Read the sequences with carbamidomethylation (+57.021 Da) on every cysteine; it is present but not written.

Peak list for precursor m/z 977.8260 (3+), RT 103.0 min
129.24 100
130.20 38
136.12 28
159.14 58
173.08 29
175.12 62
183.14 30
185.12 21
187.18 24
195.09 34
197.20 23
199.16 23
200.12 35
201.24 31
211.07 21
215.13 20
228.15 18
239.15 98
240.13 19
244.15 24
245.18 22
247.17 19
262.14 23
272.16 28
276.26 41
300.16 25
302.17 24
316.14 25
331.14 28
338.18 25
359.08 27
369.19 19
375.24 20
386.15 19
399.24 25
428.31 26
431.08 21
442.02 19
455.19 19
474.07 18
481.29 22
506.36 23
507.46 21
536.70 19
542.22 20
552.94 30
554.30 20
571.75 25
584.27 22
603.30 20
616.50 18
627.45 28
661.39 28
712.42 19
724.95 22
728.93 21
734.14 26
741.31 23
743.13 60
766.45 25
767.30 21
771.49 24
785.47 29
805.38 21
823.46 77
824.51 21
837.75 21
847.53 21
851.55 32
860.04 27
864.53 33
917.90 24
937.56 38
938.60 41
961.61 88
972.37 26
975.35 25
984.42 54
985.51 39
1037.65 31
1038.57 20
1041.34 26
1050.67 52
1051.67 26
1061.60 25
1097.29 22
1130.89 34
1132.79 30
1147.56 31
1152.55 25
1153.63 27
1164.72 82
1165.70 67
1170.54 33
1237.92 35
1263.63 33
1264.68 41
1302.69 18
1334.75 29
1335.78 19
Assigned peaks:
* 175.12 = y1 +R
* 262.14 = y2 +S
* 375.24 = y3 +L
* 766.45 = y6 +PFF
* 823.46 = y7 +G
* 937.56 = y8 +N
* 1050.67 = y9 +L
* 1164.72 = y10 +N
* 1263.63 = y11 +V
* 1334.75 = y12 +A
* 239.15 = b2 +HT
* 338.18 = b3 +V
* 984.42 = b9
* 1170.54 = b10 +W
* 743.13 = b13²⁺ +AKD
* 244.15 = y2-H2O
* 1152.55 = b10-H2O
* 211.07 = a2
* 712.42 = a7
* 159.14 = immonium W
* 824.51 = y7 M+1
* 985.51 = b9 M+1
* 1051.67 = y9 M+1
* 1165.70 = y10 M+1
Match: HTVSVTDEDWAKDLAVNLNGPFFLSR [0.99]
Modifications: none
Molecular formula: C132H199N35O41
Precursor mass error: -0.0 ppm
Matched intensity: 33%
Organism: Mycolicibacterium smegmatis
Stretches of unproven order: H1-T2, S4-D9, A11-D13, P21-F23

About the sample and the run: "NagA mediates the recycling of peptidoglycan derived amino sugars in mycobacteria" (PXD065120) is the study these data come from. The sample under study is from Mycolicibacterium smegmatis. Conditions of this sample: material: whole cells; medium: Middlebrook 7H9; time: mid-exponential phase (OD600 0.8); genotype: wild type. The sample was digested using trypsin. For these measurements the instrument was Orbitrap Fusion. Fragments were measured at unit resolution, so match them within 0.5 m/z.